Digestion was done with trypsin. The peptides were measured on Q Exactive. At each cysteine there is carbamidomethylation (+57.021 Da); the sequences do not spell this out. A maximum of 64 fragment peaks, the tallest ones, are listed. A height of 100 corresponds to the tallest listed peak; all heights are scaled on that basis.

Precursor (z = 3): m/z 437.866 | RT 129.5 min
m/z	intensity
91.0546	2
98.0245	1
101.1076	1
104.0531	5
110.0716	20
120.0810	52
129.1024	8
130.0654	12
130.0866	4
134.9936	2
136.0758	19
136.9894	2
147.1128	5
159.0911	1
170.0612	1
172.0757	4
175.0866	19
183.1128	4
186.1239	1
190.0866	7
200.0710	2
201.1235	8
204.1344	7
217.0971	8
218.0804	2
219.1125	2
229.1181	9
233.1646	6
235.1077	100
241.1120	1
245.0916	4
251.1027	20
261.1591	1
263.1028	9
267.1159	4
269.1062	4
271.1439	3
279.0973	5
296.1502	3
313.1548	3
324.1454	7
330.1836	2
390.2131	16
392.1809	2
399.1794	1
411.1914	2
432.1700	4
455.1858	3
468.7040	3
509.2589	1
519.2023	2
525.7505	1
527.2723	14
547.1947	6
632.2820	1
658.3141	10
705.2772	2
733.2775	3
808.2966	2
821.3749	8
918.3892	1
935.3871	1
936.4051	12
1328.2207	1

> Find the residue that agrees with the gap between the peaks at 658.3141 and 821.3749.
Peak-to-peak difference 163.0608; matches tyrosine (Y), residue mass 163.0633.

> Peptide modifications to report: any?
No modifications to list.

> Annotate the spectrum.
101.1076 = imm K, 104.0531 = imm M, 110.0716 = imm H, 120.0810 = imm F, 129.1024 = y1-H2O, 130.0866 = y1-NH3, 136.0758 = imm Y, 147.1128 = y1, 159.0911 = imm W, 186.1239 = y2-H2O, 201.1235 = internal-ID-CO, 204.1344 = y2, 229.1181 = internal-ID, 233.1646 = internal-FI-CO, 235.1077 = a2, 241.1120 = internal-MH-CO, 245.0916 = b2-H2O, 251.1027 = internal-DY-CO, 261.1591 = internal-FI, 263.1028 = b2, 269.1062 = internal-MH, 279.0973 = internal-DY, 296.1502 = internal-HW-CO, 324.1454 = internal-HW, 390.2131 = y3, 392.1809 = internal-IDY, 411.1914 = y6^2+, 432.1700 = internal-YMH, 455.1858 = internal-MHW, 468.7040 = y7^2+, 509.2589 = y4-H2O, 527.2723 = y4, 547.1947 = internal-DYMH, 658.3141 = y5, 821.3749 = y6, 918.3892 = y7-H2O, 936.4051 = y7

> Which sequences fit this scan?
DFIDYMHWGK (0.99)